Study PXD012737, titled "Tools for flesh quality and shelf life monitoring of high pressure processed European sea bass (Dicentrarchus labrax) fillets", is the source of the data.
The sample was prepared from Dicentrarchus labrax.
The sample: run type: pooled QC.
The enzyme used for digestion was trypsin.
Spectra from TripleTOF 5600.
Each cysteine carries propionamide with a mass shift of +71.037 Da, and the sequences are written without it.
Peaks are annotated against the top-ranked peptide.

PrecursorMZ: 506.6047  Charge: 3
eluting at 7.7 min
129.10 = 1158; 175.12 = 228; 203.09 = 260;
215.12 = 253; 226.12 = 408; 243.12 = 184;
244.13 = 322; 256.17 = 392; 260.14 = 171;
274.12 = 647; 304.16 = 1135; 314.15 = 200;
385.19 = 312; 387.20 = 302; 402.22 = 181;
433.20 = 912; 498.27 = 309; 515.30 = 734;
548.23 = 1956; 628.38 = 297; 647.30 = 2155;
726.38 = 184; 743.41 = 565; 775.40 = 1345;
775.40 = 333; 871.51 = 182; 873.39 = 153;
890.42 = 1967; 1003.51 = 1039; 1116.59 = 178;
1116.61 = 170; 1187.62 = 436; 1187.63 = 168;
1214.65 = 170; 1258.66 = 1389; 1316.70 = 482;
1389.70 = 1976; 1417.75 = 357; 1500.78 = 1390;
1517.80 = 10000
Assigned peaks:
m/z 1517.80: parent
m/z 647.30: y5
m/z 1389.70: y12
m/z 890.42: y7
m/z 548.23: y4
m/z 1258.66: y11
m/z 775.40: y6
m/z 304.16: y2
m/z 1003.51: y8
m/z 433.20: y3
m/z 515.30: b5
m/z 274.12: internal MAA
m/z 743.41: b7
m/z 256.17: internal AAL
m/z 244.13: internal DK
m/z 385.19: b4-NH3
m/z 498.27: b5-NH3
m/z 387.20: internal MAAL
m/z 628.38: b6
m/z 203.09: internal MA
m/z 175.12: y1
m/z 314.15: b3-NH3
m/z 243.12: b2-NH3
m/z 726.38: b7-NH3
m/z 871.51: b8
m/z 402.22: b4
m/z 1116.59: y9
m/z 260.14: b2
m/z 1214.65: b11
m/z 1187.63: y10
m/z 873.39: y7-NH3
Proposed sequence: KMAALIDKVDEER
Conf.: 0.99
Elemental formula: C64H112N18O22S
Calculated mass: 1516.7919 Da
Precursor error: +0.2 ppm
Cleavages seen: 12 of 12
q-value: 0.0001
Source protein: Troponin I2, fast skeletal type (A0A8P4K913)
Position in protein: 55-67
Organism: Dicentrarchus labrax
Neutral mass: 1516.792 Da
Residues the ladder does not order: none